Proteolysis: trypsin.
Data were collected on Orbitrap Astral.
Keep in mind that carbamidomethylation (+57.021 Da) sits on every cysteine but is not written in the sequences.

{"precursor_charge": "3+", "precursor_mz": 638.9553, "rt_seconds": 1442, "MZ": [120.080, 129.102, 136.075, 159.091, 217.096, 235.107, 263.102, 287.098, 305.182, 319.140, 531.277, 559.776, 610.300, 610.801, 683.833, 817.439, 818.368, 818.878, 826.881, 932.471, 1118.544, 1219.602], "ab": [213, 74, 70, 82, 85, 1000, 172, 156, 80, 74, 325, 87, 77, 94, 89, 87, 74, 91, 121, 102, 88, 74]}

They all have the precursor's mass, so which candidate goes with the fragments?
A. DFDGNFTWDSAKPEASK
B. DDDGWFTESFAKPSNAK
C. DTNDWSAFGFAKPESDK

A fits best. A count of matched b and y ions gives 11 for A, 0 for B and 0 for C.

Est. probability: 0.99
Labelled peaks:
imm(F)	120.080
y1-H2O	129.102
imm(W)	159.091
a2	235.107
b2	263.102
int(DGN)	287.098
y3	305.182
int(GNF)	319.140
y5	531.277
y10++	559.776
y11++	610.300
y11++ iso1	610.801
y12++	683.833
y8	817.439
y15-NH3++	818.368
y15++	826.881
y9	932.471
y10	1118.544
y11	1219.602